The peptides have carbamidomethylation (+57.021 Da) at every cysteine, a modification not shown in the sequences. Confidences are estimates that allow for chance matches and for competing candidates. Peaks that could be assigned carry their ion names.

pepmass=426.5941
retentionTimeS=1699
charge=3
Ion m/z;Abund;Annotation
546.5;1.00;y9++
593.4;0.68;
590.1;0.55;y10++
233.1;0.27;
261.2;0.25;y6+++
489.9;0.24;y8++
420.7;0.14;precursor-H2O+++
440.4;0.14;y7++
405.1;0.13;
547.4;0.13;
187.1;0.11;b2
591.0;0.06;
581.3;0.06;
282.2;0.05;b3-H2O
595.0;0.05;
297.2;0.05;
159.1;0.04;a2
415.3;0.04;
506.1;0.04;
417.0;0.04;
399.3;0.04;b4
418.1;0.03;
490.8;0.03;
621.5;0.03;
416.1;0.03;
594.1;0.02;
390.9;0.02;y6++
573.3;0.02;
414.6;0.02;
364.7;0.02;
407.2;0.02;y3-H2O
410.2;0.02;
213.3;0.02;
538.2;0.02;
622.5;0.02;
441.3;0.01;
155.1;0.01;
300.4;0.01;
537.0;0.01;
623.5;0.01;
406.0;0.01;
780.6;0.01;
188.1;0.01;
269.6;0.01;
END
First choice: VSLVVNQLLHR (prob. 0.99)
Modified residues: none
Chemical formula: C57H100N18O15
Precursor error: -0.8 ppm
Explained intensity: 58%
Backbone bonds with an ion: 5 of 10
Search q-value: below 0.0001
Observed mass: 1276.760 Da
Order taken from the database: N6-R11

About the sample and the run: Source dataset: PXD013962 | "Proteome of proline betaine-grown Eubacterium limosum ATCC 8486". The material is from Eubacterium limosum. Digestion of the proteins employed trypsin. Recorded on Orbitrap Fusion. MS2 resolution: low (0.5 m/z tolerance).